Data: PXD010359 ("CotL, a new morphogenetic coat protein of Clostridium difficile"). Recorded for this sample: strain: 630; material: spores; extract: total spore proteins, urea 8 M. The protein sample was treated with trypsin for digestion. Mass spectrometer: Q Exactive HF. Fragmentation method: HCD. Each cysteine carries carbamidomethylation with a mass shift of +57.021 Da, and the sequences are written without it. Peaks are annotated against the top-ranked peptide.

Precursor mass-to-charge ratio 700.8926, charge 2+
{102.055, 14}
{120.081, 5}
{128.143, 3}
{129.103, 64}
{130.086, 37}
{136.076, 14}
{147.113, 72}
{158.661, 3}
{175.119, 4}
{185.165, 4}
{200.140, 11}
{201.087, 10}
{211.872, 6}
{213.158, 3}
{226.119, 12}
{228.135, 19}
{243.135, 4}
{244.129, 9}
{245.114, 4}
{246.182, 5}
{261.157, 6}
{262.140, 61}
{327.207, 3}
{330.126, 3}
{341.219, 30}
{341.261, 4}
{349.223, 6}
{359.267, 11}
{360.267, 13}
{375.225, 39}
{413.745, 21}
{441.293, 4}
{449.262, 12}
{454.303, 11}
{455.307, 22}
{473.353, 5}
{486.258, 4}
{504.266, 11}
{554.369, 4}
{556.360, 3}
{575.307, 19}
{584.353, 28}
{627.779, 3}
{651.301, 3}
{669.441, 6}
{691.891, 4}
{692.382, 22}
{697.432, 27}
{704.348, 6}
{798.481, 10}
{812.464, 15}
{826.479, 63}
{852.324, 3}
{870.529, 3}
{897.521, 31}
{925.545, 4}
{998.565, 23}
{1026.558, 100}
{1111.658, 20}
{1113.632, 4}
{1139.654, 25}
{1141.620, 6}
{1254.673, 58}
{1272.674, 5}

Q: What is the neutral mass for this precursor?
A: Neutral mass = 2 × (m/z − 1.00728) = 1399.771 Da.

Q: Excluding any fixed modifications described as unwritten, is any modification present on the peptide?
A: The answer is no.

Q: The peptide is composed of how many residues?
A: Number of residues: 13.

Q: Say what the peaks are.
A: 1026.558 is b(10); 147.113 is y(1); 129.103 is y(1)-H2O; 826.479 is b(8); 262.140 is y(2); 1254.673 is b(12); 375.225 is y(3); 130.086 is y(1)-NH3; 897.521 is b(9); 584.353 is b(6); 697.432 is b(7); 1139.654 is b(11); 998.565 is a(10); 692.382 is parent-NH3++; 413.745 is b(8)++; 1111.658 is a(11); 228.135 is internal-AVG; 575.307 is y(5); 102.055 is Imm-E; 449.262 is b(9)++; 504.266 is y(4); 201.087 is internal-EA; 798.481 is a(8); 244.129 is y(2)-H2O; 669.441 is a(7); 349.223 is b(7)++; 704.348 is y(6); 243.135 is internal-IE; 245.114 is y(2)-NH3; 185.165 is internal-VI-CO; 486.258 is y(4)-H2O; 691.891 is parent-H2O++; 213.158 is internal-VI; 556.360 is a(6)

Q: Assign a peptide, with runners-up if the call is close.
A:
  RAVGTVIEAELDK	almost certain, 99%